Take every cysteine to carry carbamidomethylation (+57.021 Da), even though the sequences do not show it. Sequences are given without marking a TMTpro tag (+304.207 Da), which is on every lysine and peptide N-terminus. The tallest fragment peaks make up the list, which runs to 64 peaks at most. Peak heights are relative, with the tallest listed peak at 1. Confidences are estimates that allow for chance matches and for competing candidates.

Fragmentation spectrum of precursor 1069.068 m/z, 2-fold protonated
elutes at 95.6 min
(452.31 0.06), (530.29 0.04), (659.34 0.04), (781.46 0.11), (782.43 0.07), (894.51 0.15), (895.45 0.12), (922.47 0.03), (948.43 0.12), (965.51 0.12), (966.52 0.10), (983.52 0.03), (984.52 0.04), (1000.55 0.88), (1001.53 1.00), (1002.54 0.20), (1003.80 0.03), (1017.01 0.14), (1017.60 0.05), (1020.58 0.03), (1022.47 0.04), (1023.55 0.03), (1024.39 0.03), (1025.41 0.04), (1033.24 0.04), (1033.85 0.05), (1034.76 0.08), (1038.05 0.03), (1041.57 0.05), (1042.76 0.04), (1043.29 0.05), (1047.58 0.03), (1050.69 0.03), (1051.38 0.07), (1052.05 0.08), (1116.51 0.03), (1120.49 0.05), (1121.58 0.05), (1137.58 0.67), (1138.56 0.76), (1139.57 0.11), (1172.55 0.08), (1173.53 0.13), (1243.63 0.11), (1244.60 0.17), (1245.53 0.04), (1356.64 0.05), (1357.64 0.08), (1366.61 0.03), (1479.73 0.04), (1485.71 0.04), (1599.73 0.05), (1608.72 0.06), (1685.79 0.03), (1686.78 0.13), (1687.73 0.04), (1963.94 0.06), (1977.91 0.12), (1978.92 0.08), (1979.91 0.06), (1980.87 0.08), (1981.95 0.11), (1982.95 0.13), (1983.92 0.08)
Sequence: FSNQIAGDPMIELIER
Match confidence: 0.70
Alternative assignments: FSNQIAGDPMIELLER (0.30)
Precursor neutral mass: 2136.121 Da
Peak identities for the leading candidate:
(452.31 0.06) [b1], (530.29 0.04) [y4], (659.34 0.04) [y5], (781.46 0.11) [b4], (782.43 0.07) [b4+i], (894.51 0.15) [b5], (895.45 0.12) [?], (922.47 0.03) [?], (948.43 0.12) [b6-NH3], (965.51 0.12) [b6], (966.52 0.10) [?], (983.52 0.03) [y8-NH3], (984.52 0.04) [?], (1000.55 0.88) [y8], (1001.53 1.00) [?], (1002.54 0.20) [?], (1003.80 0.03) [?], (1017.01 0.14) [?], (1017.60 0.05) [?], (1020.58 0.03) [?], (1022.47 0.04) [b7], (1023.55 0.03) [b7+i], (1024.39 0.03) [?], (1025.41 0.04) [?], (1033.24 0.04) [?], (1033.85 0.05) [?], (1034.76 0.08) [?], (1038.05 0.03) [?], (1041.57 0.05) [?], (1042.76 0.04) [?], (1043.29 0.05) [?], (1047.58 0.03) [?], (1050.69 0.03) [?], (1051.38 0.07) [?], (1052.05 0.08) [?], (1116.51 0.03) [?], (1120.49 0.05) [b8-NH3], (1121.58 0.05) [?], (1137.58 0.67) [b8], (1138.56 0.76) [?], (1139.57 0.11) [?], (1172.55 0.08) [y10], (1173.53 0.13) [?], (1243.63 0.11) [y11], (1244.60 0.17) [?], (1245.53 0.04) [?], (1356.64 0.05) [y12], (1357.64 0.08) [?], (1366.61 0.03) [?], (1479.73 0.04) [?], (1485.71 0.04) [?], (1599.73 0.05) [?], (1608.72 0.06) [?], (1685.79 0.03) [y15], (1686.78 0.13) [?], (1687.73 0.04) [?], (1963.94 0.06) [?], (1977.91 0.12) [?], (1978.92 0.08) [?], (1979.91 0.06) [?], (1980.87 0.08) [?], (1981.95 0.11) [?], (1982.95 0.13) [?], (1983.92 0.08) [?]

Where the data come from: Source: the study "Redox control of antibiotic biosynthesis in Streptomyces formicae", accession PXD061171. This sample is of Streptomyces formicae origin. Sample details: material: whole-cell biomass; medium: SFM agar; time: 5 days growth. The enzyme used for digestion was trypsin. Recorded with CID fragmentation (instrument: Orbitrap Eclipse). Fragment m/z values are accurate only to about 0.5.